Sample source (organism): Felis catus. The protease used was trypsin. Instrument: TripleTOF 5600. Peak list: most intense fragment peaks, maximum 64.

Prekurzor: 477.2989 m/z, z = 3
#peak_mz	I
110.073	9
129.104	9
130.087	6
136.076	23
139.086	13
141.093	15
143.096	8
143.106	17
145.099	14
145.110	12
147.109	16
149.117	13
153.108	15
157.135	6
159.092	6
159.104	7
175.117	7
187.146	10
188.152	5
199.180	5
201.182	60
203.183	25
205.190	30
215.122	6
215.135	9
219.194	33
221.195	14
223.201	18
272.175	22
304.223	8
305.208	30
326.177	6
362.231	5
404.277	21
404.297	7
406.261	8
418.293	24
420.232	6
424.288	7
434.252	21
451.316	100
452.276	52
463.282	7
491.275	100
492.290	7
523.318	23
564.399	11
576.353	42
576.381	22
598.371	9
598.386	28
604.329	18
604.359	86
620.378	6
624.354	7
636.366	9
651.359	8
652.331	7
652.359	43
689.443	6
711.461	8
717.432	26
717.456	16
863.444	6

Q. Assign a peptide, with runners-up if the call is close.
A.
1. [iTRAQ8plex]-FAELTLK[iTRAQ8plex] (confidence 0.95)

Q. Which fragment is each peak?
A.
  305.208 whole tag
  424.288 a1
  451.316 y1
  452.276 b1
  523.318 b2
  564.399 y2
  624.354 a3
  652.359 b3

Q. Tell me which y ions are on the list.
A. y1 and y2.